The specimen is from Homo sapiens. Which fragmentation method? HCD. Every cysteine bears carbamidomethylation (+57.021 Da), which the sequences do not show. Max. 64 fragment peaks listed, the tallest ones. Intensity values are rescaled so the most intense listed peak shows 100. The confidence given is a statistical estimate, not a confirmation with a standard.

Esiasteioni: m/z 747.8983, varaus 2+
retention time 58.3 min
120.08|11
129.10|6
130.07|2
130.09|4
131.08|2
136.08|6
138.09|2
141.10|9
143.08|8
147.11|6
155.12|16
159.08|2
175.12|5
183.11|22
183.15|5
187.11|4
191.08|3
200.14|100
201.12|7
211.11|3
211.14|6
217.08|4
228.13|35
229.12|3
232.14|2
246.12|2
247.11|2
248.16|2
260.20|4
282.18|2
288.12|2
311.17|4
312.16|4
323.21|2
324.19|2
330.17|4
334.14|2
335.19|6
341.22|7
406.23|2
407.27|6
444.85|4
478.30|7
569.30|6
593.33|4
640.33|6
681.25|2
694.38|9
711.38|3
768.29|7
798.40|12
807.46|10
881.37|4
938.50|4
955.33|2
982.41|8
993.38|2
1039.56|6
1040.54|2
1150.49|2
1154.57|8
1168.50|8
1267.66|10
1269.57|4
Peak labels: 147.11 -> y1 +K, 260.20 -> y2 +L, 407.27 -> y3 +F, 478.30 -> y4 +A, 593.33 -> y5 +D, 694.38 -> y6 +T, 807.46 -> y7 +I, 938.50 -> y8 +M, 1039.56 -> y9 +T, 1154.57 -> y10 +D, 1267.66 -> y11 +I, 228.13 -> b2 +NI, 341.22 -> b3 +I, 129.10 -> y1-H2O, 130.09 -> y1-NH3, 211.11 -> b2-NH3, 323.21 -> b3-H2O, 324.19 -> b3-NH3, 200.14 -> a2, 201.12 -> internal-ID-CO, 217.08 -> internal-DT, 229.12 -> internal-ID, 288.12 -> internal-TDA, 312.16 -> internal-IDT-H2O, 330.17 -> internal-IDT, 334.14 -> internal-DAF, 120.08 -> imm(F)
Matches:
1. NIIDTMITDAFLK | 99%
Modifications: none
Elemental formula: C67H111N15O21S
Monoisotopic mass: 1493.7800 Da
Source protein: Deoxynucleoside triphosphate triphosphohydrolase SAMHD1 (SAMHD1, Q9Y3Z3)
Protein positions: 380-392
Taxon: Homo sapiens
Measured neutral mass: 1493.782 Da
Residues whose order the peaks leave open: N1-I2